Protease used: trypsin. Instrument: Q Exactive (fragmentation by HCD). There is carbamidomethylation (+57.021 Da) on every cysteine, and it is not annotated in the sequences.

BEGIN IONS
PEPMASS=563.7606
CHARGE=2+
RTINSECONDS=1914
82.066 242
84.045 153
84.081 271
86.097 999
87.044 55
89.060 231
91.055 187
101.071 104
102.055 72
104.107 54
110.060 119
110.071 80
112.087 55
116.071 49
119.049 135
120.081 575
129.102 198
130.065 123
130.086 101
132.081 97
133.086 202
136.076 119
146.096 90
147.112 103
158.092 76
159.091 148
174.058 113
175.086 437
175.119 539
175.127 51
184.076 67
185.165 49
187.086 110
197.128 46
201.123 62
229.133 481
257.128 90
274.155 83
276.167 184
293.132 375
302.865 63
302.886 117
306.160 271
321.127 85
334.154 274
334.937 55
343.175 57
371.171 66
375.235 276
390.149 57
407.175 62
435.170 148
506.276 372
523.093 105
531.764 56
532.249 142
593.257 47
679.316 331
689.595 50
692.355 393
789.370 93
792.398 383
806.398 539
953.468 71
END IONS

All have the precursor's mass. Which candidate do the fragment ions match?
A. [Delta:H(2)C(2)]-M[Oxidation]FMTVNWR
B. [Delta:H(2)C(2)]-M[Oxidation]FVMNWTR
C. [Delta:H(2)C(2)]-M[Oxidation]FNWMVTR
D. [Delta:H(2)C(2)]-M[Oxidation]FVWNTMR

C, which is [Delta:H(2)C(2)]-M[Oxidation]FNWMVTR.

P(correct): 90%
Interpreted peaks:
- 112.09: imm R-NH3
- 120.08: imm F
- 158.09: y1-NH3
- 159.09: imm W
- 174.06: b1
- 175.12: y1
- 257.13: b2-CH4SO
- 276.17: y2
- 293.13: a2
- 321.13: b2
- 371.17: b3-CH4SO
- 375.24: y3
- 407.18: a3
- 435.17: b3
- 506.28: y4
- 531.76: precursor-CH4SO(2+)
- 692.36: y5
- 789.37: y6-NH3
- 806.40: y6
- 953.47: y7